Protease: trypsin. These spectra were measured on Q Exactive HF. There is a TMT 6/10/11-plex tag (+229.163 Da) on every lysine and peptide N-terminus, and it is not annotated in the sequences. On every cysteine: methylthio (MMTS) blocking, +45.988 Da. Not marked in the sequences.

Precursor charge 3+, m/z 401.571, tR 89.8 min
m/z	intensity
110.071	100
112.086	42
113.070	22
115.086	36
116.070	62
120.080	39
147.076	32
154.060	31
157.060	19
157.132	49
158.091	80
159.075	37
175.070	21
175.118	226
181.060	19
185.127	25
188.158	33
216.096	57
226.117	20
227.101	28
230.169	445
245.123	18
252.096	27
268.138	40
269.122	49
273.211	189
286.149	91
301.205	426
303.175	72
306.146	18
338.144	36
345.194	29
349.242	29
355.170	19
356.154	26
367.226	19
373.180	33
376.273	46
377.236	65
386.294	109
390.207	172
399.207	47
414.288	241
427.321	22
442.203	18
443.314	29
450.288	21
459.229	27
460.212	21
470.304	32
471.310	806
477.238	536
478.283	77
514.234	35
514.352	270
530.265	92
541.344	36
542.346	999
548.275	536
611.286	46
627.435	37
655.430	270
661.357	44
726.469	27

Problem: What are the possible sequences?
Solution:
  AIGALASSQR: firm

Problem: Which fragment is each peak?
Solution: 175.118 -> y1+; 303.175 -> y2+; 390.207 -> y3+; 477.238 -> y4+; 548.275 -> y5+; 661.357 -> y6+; 301.205 -> b1+; 414.288 -> b2+; 471.310 -> b3+; 542.346 -> b4+; 655.430 -> b5+; 726.469 -> b6+; 158.091 -> y1-NH3+; 286.149 -> y2-NH3+; 373.180 -> y3-NH3+; 459.229 -> y4-H2O+; 460.212 -> y4-NH3+; 530.265 -> y5-H2O+; 273.211 -> a1+; 386.294 -> a2+; 443.314 -> a3+; 514.352 -> a4+; 627.435 -> a5+; 147.076 -> int(SS-CO); 157.060 -> int(SS-H2O); 157.132 -> int(AL-CO); 159.075 -> int(AS); 175.070 -> int(SS); 185.127 -> int(AL); 216.096 -> int(SQ); 112.086 -> immonium R-NH3; 230.169 -> whole tag

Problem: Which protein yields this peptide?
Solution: Leucine zipper protein 1 (Luzp1, Q9ESV1, Rattus norvegicus), residues 564 to 573.

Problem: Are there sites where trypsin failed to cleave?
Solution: No, none.

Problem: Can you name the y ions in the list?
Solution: y1, y2, y3, y4, y5 and y6.